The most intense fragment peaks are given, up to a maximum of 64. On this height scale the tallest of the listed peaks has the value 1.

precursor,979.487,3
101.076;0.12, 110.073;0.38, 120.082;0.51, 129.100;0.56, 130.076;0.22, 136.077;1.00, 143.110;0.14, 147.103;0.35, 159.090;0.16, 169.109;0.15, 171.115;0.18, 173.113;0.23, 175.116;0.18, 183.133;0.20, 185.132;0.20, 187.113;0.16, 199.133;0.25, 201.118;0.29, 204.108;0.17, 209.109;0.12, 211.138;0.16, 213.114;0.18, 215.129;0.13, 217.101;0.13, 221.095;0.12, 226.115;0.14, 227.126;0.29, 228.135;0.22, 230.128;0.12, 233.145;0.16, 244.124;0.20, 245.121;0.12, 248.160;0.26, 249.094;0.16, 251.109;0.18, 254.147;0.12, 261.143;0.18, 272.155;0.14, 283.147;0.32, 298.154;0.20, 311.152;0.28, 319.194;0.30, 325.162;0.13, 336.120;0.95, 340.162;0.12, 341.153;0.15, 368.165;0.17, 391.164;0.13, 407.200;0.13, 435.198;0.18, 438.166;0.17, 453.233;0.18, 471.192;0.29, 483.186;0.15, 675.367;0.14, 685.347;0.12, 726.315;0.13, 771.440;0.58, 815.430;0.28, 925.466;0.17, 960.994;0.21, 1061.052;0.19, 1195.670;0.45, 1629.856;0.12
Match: YGDYFGITVAGYPEAHPDVIPANGIATK
Reliability: good
Modified residues: none
Calculated monoisotopic mass: 2935.4392 Da
Cleavages seen: 10 of 27
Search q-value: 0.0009
Measured neutral mass: 2935.439 Da
Labelled peaks: 248.160 [y2] | 319.194 [y3] | 771.440 [y8] | 1195.670 [y12] | 1629.856 [y16] | 815.430 [y16²⁺] | 925.466 [y18²⁺] | 960.994 [y19²⁺] | 1061.052 [y21²⁺] | 221.095 [b2] | 336.120 [b3] | 228.135 [VAG internal] | 340.162 [PANG internal] | 435.198 [PEAH internal] | 483.186 [GDYF internal] | 110.073 [immonium H] | 120.082 [immonium F] | 136.077 [immonium Y]

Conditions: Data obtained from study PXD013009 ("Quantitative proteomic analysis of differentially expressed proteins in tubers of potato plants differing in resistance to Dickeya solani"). Sample species: Solanum tuberosum. The study compares tuber proteomes of potato cultivars and diploid Solanum hybrid clones that are highly resistant or susceptible to the soft-rot bacterium Dickeya solani. Tubers were wounded and inoculated with bacteria, mock-inoculated with water, or left intact, and sampled 8 hours later for label-free proteomics. Recorded for this sample: material: tuber tissue. The enzyme used for digestion was trypsin. What were the spectra measured on? Q Exactive.